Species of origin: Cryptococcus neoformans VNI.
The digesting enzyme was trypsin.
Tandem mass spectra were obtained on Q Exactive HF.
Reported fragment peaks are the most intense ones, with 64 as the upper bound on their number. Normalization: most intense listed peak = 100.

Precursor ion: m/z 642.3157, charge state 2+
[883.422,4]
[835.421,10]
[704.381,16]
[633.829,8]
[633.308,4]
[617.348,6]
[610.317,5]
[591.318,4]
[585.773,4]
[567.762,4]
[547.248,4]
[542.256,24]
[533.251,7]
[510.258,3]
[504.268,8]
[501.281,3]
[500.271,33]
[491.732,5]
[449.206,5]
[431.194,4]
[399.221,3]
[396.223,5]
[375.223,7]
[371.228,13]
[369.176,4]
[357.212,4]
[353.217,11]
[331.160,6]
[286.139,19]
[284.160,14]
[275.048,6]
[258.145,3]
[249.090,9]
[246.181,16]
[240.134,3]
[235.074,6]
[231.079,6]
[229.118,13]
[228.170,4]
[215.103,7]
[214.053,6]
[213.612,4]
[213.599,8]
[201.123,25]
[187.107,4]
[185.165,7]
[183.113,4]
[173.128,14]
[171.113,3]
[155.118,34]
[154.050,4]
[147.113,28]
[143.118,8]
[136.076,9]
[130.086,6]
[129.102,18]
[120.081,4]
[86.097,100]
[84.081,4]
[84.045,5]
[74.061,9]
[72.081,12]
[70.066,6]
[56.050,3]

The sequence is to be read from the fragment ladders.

Neutral mass 1282.617 Da (precursor m/z 642.3157, 2+).

The y series goes from the C-terminus, and its starting value is water plus a proton (19.018):
y1 147.113: +128.095 = K
y2 246.181: +99.068 = V
y3 375.223: +129.042 = E
y4 504.268: +129.045 = E
y5 617.348: +113.080 = L/I
y6 704.381: +87.033 = S
y7 835.421: +131.040 = M
Interval from the last y ion to the full peptide (MH+): 448.20 = an unresolved gap

We read the b series from the N-terminus, starting from a proton (1.007):
b2 201.123: +200.116 = possibly L/I + S, or T + V (order not shown)
b4 449.206: +248.083 = possibly M(+15.99) + T (order not shown)

So far the sequence reads {200.116}{248.083}MSLEEVK, with masses in place of the unread parts. Mass does not tell L from I, so L stands for either.

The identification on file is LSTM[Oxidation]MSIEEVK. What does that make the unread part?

200.116: LS, 200.116 by calculation
248.083: TM[Oxidation], 248.083 by calculation
Total: 1282.615 Da calculated, 1282.617 Da from the precursor.

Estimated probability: 99%
Labelled peaks: 147.113 (y1 +K), 246.181 (y2 +V), 375.223 (y3 +E), 504.268 (y4 +E), 617.348 (y5 +I), 704.381 (y6 +S), 835.421 (y7 +M), 491.732 (y8^2+ +M[Oxidation]), 542.256 (y9^2+ +T), 585.773 (y10^2+ +S), 201.123 (b2 +LS), 449.206 (b4 +TM[Oxidation]), 129.102 (y1-18), 130.086 (y1-17), 228.170 (y2-18), 357.212 (y3-18), 510.258 (y9-64^2+), 533.251 (y9-18^2+), 183.113 (b2-18), 284.160 (b3-18), 431.194 (b4-18), 173.128 (a2), 610.317 (precursor-64^2+), 633.308 (precursor-18^2+), 229.118 (internal EV), 231.079 (internal TM[Oxidation]-18), 249.090 (internal TM[Oxidation]), 72.081 (V immonium), 74.061 (T immonium), 84.045 (E-18 immonium), 84.081 (K-17 immonium), 86.097 (L/I immonium)